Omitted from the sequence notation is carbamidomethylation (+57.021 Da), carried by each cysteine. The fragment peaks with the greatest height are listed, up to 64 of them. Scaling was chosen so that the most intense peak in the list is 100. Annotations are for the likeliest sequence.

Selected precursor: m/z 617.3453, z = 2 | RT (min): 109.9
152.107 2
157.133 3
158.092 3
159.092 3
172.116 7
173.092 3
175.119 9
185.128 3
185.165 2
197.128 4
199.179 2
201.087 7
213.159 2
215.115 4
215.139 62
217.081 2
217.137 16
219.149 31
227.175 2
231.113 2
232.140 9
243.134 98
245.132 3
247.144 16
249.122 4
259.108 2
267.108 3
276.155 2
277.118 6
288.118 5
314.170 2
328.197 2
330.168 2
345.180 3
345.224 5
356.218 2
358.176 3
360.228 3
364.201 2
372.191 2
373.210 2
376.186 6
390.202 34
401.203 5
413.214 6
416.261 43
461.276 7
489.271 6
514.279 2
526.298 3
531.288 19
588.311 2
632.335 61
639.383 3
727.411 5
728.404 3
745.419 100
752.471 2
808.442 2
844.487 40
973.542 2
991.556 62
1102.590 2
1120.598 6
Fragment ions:
175.119,y1
232.140,y2
345.224,y3
416.261,y4
531.288,y5
632.335,y6
745.419,y7
373.210,y7(2+)
844.487,y8
991.556,y9
1120.598,y10
243.134,b2
390.202,b3
489.271,b4
158.092,y1-NH3
215.115,y2-NH3
328.197,y3-NH3
727.411,y7-H2O
973.542,y9-H2O
1102.590,y10-H2O
372.191,b3-H2O
215.139,a2
461.276,a4
157.133,internal AI-CO
185.128,internal AI
185.165,internal VL-CO
213.159,internal VL
217.081,internal TD
219.149,internal FV-CO
247.144,internal FV
249.122,internal EF-CO
259.108,internal EF-H2O
277.118,internal EF
288.118,internal TDA
330.168,internal LTD
358.176,internal EFV-H2O
360.228,internal FVL
376.186,internal EFV
401.203,internal LTDA
Assignment: LEFVLTDAIGR
Reliability: 99%
Mass error: -0.4 ppm; Bond coverage: 10 of 10; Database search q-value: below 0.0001; Protein: Threonine--tRNA ligase (thrS, Q5LTX8); Measured neutral mass: 1232.676 Da

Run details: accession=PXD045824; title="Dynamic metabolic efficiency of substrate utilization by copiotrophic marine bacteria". The study's record names Alteromonas macleodii and Ruegeria pomeroyi DSS-3. Conditions of this sample: strain: DSS-3; material: cells; medium: acetate. Protease for the digest: trypsin. The mass spectrometer was Orbitrap Fusion.